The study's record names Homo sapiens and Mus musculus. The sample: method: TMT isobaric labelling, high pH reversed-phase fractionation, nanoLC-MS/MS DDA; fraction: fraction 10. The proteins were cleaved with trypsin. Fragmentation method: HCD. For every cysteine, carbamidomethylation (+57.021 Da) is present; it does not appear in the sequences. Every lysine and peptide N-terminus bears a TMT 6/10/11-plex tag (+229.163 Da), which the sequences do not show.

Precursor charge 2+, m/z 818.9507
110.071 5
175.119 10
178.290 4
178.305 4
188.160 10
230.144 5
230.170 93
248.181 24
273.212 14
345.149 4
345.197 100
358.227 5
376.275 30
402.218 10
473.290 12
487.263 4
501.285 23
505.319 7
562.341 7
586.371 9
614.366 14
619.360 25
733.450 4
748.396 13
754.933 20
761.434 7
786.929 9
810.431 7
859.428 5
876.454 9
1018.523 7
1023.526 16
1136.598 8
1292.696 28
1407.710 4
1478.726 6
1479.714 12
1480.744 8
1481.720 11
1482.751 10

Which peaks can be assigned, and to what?
ion	m/z
y1	376.275
y2	505.319
y3	562.341
y4	619.360
y5	748.396
y6	876.454
y7	1023.526
y8	1136.598
y10	1292.696
b1	345.197
b2	402.218
b3	501.285
b4	614.366
b5	761.434
b7	1018.523
y6-17	859.428
a3	473.290
a4	586.371
parent-17^2	810.431
whole tag	230.170

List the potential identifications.
N(deam)GVIFQEGGEK
Estimated probability: 99%

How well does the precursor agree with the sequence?
The theoretical m/z is 818.9510, which gives an error of -0.3 ppm.

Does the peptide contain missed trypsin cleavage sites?
It has none.

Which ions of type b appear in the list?
b1, b2, b3, b4, b5 and b7.

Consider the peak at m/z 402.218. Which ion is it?
The ion b2 accounts for m/z 402.218: the first 2 residues (NG), charge 1+.